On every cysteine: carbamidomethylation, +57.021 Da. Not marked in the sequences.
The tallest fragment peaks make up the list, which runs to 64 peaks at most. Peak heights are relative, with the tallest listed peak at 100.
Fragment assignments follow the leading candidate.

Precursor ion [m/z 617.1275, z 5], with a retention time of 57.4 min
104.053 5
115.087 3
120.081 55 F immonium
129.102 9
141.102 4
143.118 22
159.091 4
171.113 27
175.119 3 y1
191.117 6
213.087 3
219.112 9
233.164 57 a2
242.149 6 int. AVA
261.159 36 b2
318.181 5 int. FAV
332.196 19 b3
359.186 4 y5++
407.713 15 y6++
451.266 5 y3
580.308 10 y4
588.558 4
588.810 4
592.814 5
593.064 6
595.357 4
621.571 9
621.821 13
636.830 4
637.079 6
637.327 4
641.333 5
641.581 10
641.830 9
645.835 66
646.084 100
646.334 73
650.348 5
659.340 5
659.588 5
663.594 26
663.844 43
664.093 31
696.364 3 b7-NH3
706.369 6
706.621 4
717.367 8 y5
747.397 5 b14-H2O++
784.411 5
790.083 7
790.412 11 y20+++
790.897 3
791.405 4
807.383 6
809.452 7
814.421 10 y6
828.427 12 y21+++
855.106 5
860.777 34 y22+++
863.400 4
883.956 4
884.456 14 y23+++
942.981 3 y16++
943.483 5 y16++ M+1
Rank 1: LFAVAPNQN[Deamidated]LKEQGLRDIASTPHELYR [unlikely]; else LFAVAPN[Deamidated]QNLKEQGLRDIASTPHELYR [unlikely]; else LFAVAPNQ[Deamidated]NLKEQGLRDIASTPHELYR [unlikely]; else LFAVAPNQNLKEQ[Deamidated]GLRDIASTPHELYR [unlikely]
Species: Homo sapiens

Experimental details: The sample was taken from Homo sapiens. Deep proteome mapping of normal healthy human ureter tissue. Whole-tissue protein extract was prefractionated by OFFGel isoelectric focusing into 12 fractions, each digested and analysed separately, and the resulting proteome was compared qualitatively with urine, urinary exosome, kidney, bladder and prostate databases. The sample was digested using trypsin. The fragments were produced by HCD.